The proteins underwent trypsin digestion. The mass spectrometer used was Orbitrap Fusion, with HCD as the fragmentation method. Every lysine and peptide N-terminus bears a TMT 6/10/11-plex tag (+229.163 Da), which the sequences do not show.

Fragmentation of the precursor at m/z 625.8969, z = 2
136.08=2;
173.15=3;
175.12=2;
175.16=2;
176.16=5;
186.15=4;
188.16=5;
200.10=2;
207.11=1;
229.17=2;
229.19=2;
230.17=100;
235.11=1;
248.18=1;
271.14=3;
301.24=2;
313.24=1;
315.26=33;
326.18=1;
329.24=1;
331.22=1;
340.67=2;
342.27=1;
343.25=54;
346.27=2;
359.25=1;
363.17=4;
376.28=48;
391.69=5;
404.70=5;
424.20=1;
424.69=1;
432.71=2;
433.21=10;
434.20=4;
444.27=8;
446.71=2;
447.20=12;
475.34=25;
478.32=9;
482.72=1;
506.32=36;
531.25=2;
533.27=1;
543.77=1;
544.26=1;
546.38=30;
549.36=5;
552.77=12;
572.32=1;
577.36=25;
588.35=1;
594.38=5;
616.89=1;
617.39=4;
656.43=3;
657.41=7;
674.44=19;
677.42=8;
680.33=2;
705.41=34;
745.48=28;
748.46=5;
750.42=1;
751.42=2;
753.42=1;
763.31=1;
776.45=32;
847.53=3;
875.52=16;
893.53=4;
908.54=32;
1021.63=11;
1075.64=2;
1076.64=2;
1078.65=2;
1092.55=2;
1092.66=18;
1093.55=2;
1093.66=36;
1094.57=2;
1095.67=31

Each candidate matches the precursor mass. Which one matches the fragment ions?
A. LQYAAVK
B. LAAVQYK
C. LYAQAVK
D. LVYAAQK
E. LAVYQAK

C
Matched b and y ion counts: 8 for A, 4 for B, 12 for C, 4 for D and 4 for E.

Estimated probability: 99%
Assigned peaks:
136.08: immonium Y
200.10: internal AQ
207.11: internal YA-CO
230.17: cleaved tag
235.11: internal YA
271.14: internal AQA
315.26: a1
343.25: b1
359.25: y1-NH3
363.17: internal YAQ
376.28: y1
434.20: internal YAQA
475.34: y2
478.32: a2
506.32: b2
546.38: y3
549.36: a3
577.36: b3
616.89: precursor-H2O^2+
617.39: precursor-NH3^2+
656.43: y4-H2O
657.41: y4-NH3
674.44: y4
677.42: a4
705.41: b4
745.48: y5
748.46: a5
776.45: b5
847.53: a6
875.52: b6
908.54: y6